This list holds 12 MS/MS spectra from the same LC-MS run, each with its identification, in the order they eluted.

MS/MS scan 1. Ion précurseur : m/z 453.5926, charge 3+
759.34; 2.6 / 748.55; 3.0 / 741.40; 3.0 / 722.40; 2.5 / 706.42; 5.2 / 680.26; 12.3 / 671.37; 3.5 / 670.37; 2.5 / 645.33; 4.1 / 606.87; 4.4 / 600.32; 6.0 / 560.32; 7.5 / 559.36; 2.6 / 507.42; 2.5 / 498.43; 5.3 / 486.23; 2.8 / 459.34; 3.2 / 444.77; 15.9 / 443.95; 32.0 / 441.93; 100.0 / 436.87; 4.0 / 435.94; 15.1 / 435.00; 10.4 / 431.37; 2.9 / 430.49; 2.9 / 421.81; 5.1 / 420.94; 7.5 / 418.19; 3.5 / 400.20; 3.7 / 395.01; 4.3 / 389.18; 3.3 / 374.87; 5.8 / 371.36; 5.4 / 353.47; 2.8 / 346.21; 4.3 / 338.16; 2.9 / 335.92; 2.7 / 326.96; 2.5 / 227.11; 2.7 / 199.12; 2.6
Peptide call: KLQTEAQTIAQK
Certainty: 0.99
Ions assigned:
y(3) 346.21
b(7)^2 400.20
y(8)-18^2 435.94
b(8)-18^2 441.93
y(4) 459.34
b(9)^2 507.42
y(10)^2 559.36
y(5) 560.32
b(5) 600.32
b(6) 671.37
y(7) 759.34

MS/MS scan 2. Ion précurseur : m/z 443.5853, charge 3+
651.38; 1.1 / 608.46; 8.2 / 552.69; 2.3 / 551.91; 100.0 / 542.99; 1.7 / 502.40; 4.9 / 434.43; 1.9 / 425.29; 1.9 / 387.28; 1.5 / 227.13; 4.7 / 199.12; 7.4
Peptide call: LIVDDLDVNGKK
Certainty: 0.90
Ions assigned:
a(2) 199.12
b(2) 227.13
y(9)^2 502.40
y(10)^2 551.91
y(11)^2 608.46

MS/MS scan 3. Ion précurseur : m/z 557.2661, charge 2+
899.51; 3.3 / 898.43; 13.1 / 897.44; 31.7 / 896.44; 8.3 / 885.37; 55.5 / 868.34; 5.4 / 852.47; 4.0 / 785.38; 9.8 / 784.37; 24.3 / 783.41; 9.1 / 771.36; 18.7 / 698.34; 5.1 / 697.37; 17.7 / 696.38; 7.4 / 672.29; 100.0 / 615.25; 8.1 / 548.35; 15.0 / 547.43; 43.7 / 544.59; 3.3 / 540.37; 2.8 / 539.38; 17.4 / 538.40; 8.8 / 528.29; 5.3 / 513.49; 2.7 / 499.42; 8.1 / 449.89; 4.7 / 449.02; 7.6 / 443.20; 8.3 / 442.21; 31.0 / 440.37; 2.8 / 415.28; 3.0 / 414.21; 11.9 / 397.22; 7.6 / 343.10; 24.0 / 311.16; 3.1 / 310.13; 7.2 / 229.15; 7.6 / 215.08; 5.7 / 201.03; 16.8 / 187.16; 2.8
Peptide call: DINVGSMSYK
Certainty: 0.99
Ions assigned:
a(2) 201.03
b(2) 229.15
y(2) 310.13
b(3) 343.10
y(3) 397.22
a(4) 414.21
b(4) 442.21
y(4) 528.29
y(5) 615.25
y(6) 672.29
y(7) 771.36
y(8)-17 868.34
y(8) 885.37

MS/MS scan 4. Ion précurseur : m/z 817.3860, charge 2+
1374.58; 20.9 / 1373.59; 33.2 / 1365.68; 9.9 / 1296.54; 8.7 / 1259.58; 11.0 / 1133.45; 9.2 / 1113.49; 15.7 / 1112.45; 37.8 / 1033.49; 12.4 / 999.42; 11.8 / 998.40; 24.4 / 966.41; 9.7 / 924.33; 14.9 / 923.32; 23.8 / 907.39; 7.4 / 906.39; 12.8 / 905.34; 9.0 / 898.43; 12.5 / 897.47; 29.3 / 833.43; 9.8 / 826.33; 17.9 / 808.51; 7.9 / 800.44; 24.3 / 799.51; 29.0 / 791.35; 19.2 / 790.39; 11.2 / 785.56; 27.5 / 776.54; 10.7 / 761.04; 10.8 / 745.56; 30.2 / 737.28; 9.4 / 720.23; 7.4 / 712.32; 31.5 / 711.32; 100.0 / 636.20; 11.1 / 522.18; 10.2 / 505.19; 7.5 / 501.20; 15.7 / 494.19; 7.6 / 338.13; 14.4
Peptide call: IM[Oxidation]NFNTADPLYYR
Certainty: 0.99
Ions assigned:
y(2) 338.13
a(4) 494.19
y(3) 501.20
b(4)-17 505.19
b(4) 522.18
b(5) 636.20
y(5) 711.32
y(5) iso1 712.32
b(6)-17 720.23
b(6) 737.28
y(12)^2 761.04
b(7)-18 790.39
b(7)-17 791.35
y(6) 826.33
y(7) 897.47
y(7) iso1 898.43
b(8)-18 905.34
b(8)-17 906.39
b(8)-17 iso1 907.39
b(8) 923.32
b(8) iso1 924.33
y(8) 998.40
y(8) iso1 999.42
y(9) 1112.45
y(9) iso1 1113.49
b(10) 1133.45
y(10) 1259.58
b(11) 1296.54
y(11) 1373.59
y(11) iso1 1374.58

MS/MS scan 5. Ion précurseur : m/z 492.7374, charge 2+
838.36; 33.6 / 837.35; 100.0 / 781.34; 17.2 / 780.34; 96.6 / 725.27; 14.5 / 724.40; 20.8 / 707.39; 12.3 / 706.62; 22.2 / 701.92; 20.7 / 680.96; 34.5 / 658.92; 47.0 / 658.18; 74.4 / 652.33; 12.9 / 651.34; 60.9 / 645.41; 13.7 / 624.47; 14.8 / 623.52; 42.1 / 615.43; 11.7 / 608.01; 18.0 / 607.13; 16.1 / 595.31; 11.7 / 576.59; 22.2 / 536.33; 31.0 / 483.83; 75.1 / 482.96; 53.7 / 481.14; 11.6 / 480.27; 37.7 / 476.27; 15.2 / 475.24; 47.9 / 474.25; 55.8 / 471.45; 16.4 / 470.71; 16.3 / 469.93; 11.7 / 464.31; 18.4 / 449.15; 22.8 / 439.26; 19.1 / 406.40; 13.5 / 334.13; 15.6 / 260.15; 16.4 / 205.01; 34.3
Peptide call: FGEDFELK
Certainty: 0.99
Ions assigned:
b(2) 205.01
y(2) 260.15
b(3) 334.13
b(4) 449.15
parent-18^2 483.83
y(4) 536.33
y(5) 651.34
y(5) iso1 652.33
y(6) 780.34
y(6) iso1 781.34
y(7) 837.35

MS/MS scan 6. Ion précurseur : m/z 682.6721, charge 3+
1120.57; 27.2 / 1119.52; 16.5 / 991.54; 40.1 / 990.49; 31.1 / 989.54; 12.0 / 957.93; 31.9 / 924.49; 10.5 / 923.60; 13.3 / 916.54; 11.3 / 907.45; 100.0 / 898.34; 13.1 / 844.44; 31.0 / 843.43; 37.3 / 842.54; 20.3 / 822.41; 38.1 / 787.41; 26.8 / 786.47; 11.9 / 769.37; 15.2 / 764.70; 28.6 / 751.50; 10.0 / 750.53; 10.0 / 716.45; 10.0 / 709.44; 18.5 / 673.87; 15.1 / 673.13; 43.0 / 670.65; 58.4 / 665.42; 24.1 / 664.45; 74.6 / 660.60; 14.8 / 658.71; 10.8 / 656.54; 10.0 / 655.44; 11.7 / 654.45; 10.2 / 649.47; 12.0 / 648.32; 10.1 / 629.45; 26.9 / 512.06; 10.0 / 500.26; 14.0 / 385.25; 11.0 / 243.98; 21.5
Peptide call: ITGLDPVEASFEGTPEEVR
Certainty: 0.90
Ions assigned:
b(4) or y(3)-18 385.25
b(5) 500.26
y(5) 629.45
b(13)^2 658.71
b(14)^2 709.44
y(13)-18^2 716.45
y(7)-18 769.37
y(7) 787.41
b(16)^2 822.41
y(8)-18 898.34
y(17)-18^2 907.45
y(8) or y(17)^2 916.54

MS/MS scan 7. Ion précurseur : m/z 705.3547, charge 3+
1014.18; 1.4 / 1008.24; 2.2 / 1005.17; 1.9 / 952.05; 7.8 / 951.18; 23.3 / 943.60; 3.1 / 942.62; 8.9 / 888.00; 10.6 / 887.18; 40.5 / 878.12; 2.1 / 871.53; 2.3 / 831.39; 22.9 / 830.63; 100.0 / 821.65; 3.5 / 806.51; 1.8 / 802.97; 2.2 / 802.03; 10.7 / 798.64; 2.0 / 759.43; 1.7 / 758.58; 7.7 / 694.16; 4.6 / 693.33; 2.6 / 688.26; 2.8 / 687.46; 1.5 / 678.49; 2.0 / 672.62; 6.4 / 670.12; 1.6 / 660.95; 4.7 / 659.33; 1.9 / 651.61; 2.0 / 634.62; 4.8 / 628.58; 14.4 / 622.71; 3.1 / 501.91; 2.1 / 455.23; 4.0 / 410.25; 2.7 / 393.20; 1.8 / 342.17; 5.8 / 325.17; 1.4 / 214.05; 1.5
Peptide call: VNQIGSLTETLDAIEM[Oxidation]AHR
Certainty: 0.98
Ions assigned:
b(3) 342.17
b(4) 455.23
y(17)-18^3 628.58
y(17)^3 634.62
y(13)^2 758.58
y(14)^2 802.03
y(15)^2 830.63
y(16)-18^2 878.12
y(16)^2 887.18
y(17)^2 951.18
y(18)^2 1008.24

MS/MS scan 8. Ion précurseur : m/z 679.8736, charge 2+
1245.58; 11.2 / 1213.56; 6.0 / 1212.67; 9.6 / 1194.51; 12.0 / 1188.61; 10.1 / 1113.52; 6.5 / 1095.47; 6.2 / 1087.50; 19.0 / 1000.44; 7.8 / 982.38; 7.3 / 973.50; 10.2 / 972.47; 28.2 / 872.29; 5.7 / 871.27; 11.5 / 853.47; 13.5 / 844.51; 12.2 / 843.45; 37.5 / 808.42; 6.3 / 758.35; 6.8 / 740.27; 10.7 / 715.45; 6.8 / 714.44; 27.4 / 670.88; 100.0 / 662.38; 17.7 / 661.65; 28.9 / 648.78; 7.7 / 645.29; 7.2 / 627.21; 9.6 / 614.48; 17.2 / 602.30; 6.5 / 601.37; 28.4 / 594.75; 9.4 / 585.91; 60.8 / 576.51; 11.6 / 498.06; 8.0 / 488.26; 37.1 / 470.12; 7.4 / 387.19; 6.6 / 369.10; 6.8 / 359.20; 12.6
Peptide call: LGTDEELLELVK
Certainty: 0.99
Ions assigned:
y(3) 359.20
b(4)-18 369.10
b(4) 387.19
y(4) 488.26
b(5)-18 498.06
y(10)-18^2 585.91
y(10)^2 594.75
y(5) 601.37
y(5) iso1 602.30
y(11)-18^2 614.48
b(6)-18 627.21
b(6) 645.29
parent-18^2 670.88
y(6) 714.44
y(6) iso1 715.45
b(7)-18 740.27
b(7) 758.35
y(7) 843.45
y(7) iso1 844.51
b(8)-18 853.47
b(8) 871.27
b(8) iso1 872.29
y(8) 972.47
y(8) iso1 973.50
b(9)-18 982.38
b(9) 1000.44
y(9) 1087.50
b(10)-18 1095.47
b(10) 1113.52
y(10) 1188.61
b(11)-18 1194.51
b(11) 1212.67
b(11) iso1 1213.56
y(11) 1245.58

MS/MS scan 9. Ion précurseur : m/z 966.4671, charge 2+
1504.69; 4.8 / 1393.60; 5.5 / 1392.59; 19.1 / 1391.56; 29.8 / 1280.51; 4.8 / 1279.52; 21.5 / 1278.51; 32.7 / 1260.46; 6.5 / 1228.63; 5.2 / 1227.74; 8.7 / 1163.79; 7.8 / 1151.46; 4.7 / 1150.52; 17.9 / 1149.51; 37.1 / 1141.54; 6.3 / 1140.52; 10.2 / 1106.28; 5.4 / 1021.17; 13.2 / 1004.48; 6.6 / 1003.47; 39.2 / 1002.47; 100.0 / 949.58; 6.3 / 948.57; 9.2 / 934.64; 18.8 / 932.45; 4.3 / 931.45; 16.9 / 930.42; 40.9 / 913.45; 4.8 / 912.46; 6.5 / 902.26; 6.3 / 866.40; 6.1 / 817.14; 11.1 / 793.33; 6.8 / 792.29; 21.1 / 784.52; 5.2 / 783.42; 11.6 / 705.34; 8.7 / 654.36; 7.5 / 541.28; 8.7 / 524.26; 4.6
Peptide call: GLEQIIEM[Oxidation]PLSDDEQAK
Certainty: 0.99
Ions assigned:
b(5)-17 524.26
b(5) 541.28
b(6) 654.36
y(6) 705.34
b(7) 783.42
b(7) iso1 784.52
y(7) 792.29
y(7) iso1 793.33
y(14)^2 817.14
b(8)-18 912.46
b(8) 930.42
b(8) iso1 931.45
y(9) 1002.47
y(9) iso1 1003.47
b(10) 1140.52
b(10) iso1 1141.54
y(10) 1149.51
y(10) iso1 1150.52
b(11) 1227.74
b(11) iso1 1228.63
y(11)-18 1260.46
y(11) 1278.51
y(11) iso1 1279.52
y(12) 1391.56
y(12) iso1 1392.59
y(13) 1504.69

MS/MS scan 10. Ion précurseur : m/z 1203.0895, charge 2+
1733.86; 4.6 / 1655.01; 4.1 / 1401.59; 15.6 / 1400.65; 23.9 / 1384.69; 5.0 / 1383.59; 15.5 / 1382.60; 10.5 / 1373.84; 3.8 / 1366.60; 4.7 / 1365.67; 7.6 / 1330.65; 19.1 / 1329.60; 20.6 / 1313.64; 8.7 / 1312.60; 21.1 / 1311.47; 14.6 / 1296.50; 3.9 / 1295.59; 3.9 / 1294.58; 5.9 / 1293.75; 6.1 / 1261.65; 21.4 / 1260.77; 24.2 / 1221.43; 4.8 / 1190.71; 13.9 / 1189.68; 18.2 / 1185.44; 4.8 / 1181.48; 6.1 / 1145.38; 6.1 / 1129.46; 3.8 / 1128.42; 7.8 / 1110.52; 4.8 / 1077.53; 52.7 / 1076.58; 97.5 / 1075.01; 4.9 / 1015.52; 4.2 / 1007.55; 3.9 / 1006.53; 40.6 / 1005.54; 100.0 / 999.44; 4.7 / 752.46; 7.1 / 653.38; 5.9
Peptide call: EQWNDGSNTLAIAPGVVVTYDR
Certainty: 0.90
Ions assigned:
y(5) 653.38
y(6) 752.46
y(9) 1005.54
y(9) iso1 1006.53
b(9)-17 1015.52
y(20)^2 1075.01
y(10) 1076.58
y(10) iso1 1077.53
b(10)-17 1128.42
b(10)-17 iso1 1129.46
b(10) 1145.38
y(11) 1189.68
y(11) iso1 1190.71
y(12) 1260.77
y(12) iso1 1261.65
b(12)-18 1311.47
b(12)-17 1312.60
b(12)-17 iso1 1313.64
b(12) 1329.60
b(12) iso1 1330.65
y(13) 1373.84
b(13)-18 1382.60
b(13)-17 1383.59
b(13)-17 iso1 1384.69
b(13) 1400.65
b(13) iso1 1401.59

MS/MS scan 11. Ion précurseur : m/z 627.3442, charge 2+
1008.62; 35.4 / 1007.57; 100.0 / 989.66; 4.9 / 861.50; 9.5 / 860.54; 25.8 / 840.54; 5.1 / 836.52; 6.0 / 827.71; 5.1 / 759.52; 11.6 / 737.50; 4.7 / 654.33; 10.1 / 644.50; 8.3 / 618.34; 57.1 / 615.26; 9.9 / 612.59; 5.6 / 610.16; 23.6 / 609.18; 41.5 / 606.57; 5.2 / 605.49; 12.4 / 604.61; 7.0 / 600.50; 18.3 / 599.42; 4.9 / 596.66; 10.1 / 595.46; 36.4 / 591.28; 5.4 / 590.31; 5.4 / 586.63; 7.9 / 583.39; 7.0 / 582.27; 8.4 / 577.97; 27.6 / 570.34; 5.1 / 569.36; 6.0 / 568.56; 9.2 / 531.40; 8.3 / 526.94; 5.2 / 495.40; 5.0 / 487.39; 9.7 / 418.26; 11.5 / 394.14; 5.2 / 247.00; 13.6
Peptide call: VM[Oxidation]FTDLLGTIK
Certainty: 0.99
Ions assigned:
b(2) 247.00
b(3) 394.14
y(4) 418.26
y(5) 531.40
y(10)^2 577.97
a(5) 582.27
parent-18^2 618.34
y(6) 644.50
y(7) 759.52
b(7) 836.52
y(8) 860.54
y(8) iso1 861.50
y(9)-18 989.66
y(9) 1007.57
y(9) iso1 1008.62

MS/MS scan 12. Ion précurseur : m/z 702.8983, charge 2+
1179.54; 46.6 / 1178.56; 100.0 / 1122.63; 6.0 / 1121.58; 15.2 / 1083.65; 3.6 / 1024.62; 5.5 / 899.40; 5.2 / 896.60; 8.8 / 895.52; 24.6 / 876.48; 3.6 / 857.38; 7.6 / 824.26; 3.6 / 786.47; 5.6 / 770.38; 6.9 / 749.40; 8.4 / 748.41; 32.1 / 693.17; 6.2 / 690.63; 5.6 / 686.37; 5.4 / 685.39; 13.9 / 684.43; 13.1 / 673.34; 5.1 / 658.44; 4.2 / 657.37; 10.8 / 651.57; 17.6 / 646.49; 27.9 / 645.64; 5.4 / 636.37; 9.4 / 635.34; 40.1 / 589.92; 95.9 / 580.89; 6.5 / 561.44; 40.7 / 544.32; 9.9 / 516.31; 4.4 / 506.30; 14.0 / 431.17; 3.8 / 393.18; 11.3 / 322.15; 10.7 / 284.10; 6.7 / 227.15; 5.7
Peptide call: IIGPEFIELAFR
Certainty: 0.99
Ions assigned:
b(2) 227.15
b(3) 284.10
y(2) 322.15
y(3) 393.18
y(4) 506.30
y(9)^2 561.44
y(10)-18^2 580.89
y(10)^2 589.92
y(5) 635.34
y(5) iso1 636.37
y(11)^2 646.49
b(6) 657.37
b(6) iso1 658.44
y(6) 748.41
y(6) iso1 749.40
b(7) 770.38
y(7) 895.52
y(7) iso1 896.60
b(8) 899.40
y(8) 1024.62
b(10) 1083.65
y(9) 1121.58
y(9) iso1 1122.63
y(10) 1178.56
y(10) iso1 1179.54

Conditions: The sample was digested using trypsin. Run on LTQ Orbitrap Velos, fragmented with CID. Fragments were measured at unit resolution, so match them within 0.5 m/z.